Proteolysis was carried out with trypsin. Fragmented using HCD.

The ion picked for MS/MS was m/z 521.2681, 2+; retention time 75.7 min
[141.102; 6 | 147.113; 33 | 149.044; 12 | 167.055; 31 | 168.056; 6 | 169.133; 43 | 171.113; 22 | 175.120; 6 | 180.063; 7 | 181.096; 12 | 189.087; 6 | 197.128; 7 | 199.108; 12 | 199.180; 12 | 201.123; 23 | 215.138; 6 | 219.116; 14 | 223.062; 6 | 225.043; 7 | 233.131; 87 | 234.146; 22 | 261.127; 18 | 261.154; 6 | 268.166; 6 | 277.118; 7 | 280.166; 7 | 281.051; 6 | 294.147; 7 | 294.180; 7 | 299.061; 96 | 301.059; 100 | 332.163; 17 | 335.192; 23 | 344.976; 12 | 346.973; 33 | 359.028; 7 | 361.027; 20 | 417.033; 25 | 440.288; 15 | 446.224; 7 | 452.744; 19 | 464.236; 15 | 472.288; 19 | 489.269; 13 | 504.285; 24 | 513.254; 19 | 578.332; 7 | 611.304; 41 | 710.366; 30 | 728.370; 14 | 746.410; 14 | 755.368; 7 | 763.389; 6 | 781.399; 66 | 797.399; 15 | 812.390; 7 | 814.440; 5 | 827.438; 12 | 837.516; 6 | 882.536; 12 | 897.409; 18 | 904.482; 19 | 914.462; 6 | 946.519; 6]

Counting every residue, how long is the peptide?
9 residues.

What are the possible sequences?
1) M(ox)IAVFETSK [near certain]

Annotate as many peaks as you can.
147.113 y1, 197.128 b2-CH4SO, 233.131 a2, 234.146 y2, 261.127 b2, 268.166 b3-CH4SO, 332.163 b3, 335.192 y3, 446.224 y4-H2O, 464.236 y4, 489.269 precursor-CH4SO(2+), 611.304 y5, 710.366 y6

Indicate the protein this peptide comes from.
Peptidyl-prolyl cis-trans isomerase (B9G79_17425, A0A1Z3NCP2, Bdellovibrio bacteriovorus), residues 44 to 52.